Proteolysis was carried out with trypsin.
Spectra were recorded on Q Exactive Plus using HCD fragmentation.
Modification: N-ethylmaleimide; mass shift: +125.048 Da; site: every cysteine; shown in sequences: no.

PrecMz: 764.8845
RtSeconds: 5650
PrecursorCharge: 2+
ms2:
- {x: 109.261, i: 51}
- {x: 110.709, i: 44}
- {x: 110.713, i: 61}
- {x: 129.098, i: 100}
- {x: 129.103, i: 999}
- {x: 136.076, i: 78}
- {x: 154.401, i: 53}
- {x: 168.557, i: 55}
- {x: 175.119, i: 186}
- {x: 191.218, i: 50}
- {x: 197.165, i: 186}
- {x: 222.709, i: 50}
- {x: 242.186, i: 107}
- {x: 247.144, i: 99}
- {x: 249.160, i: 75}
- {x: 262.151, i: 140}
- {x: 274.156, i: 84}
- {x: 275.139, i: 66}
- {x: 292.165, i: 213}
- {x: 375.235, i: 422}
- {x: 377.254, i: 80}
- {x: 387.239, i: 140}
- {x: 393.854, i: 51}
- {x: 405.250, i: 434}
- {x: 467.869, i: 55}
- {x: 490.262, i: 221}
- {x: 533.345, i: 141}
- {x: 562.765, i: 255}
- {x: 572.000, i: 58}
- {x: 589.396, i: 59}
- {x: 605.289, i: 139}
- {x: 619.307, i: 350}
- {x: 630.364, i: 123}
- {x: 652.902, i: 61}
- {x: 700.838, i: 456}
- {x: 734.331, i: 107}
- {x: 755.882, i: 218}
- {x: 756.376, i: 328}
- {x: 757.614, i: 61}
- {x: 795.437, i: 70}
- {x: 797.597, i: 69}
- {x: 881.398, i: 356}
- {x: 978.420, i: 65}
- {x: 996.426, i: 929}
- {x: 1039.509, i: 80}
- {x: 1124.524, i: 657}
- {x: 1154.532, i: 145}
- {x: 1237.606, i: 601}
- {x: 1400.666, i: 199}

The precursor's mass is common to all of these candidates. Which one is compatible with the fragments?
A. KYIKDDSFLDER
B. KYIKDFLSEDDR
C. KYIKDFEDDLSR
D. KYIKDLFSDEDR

Option C, KYIKDFEDDLSR. Totals of matched b and y ions: 12 for A, 14 for B, 20 for C and 12 for D.

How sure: 0.99
Annotation: {"imm(Y)": 136.076, "y1": 175.119, "internal IK": 242.186, "y2": 262.151, "b2-18": 274.156, "b2-17": 275.139, "b2": 292.165, "y3": 375.235, "a3": 377.254, "b3-18": 387.239, "b3": 405.250, "y4": 490.262, "b4": 533.345, "y9^2": 562.765, "y5": 605.289, "y10^2": 619.307, "b5-18": 630.364, "y11^2": 700.838, "y6": 734.331, "precursor-18^2": 755.882, "precursor-17^2": 756.376, "b6": 795.437, "y7": 881.398, "y8-18": 978.420, "y8": 996.426, "b8": 1039.509, "y9": 1124.524, "b9": 1154.532, "y10": 1237.606, "y11": 1400.666}